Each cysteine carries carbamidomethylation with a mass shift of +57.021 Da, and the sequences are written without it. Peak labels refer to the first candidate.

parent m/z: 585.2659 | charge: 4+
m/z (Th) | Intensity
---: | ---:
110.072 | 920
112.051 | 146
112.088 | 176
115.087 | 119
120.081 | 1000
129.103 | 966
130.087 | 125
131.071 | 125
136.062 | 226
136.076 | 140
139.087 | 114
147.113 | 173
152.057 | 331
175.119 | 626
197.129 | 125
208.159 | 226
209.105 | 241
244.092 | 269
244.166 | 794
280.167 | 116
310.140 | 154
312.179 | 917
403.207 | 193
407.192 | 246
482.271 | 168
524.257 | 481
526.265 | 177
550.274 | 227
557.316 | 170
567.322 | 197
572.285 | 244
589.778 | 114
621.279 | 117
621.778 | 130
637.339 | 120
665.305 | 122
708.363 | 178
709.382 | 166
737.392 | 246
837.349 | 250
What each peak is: 175.119: y1; 403.207: y3; 550.274: y4; 665.305: y5; 837.349: y7; 621.279: b11++; 737.392: b7-H3PO4; 572.285: b11-H3PO4++; 310.140: int(PPD); 407.192: int(PPPD); 110.072: immonium H; 112.088: immonium R-NH3; 120.081: immonium F; 621.778: b11++ iso1
Top candidate: RLS[Phospho]GGFHPPPDFLGDDFNNR
Estimated probability: 90%
Calculated monoisotopic mass: 2337.0328 Da | Error: +0.7 ppm | Share of listed intensity explained: 40% | Bonds covered: 6 of 19 | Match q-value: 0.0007 | From protein: F-box domain-containing protein (NCU07425, V5IPT5) | Residues: 1004-1023 | Measured neutral mass: 2337.034 Da

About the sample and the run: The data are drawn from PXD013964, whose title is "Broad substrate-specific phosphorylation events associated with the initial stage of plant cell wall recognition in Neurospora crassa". The material is from Neurospora crassa. Enzymatic digestion was performed using trypsin. Acquisition was done on Q Exactive.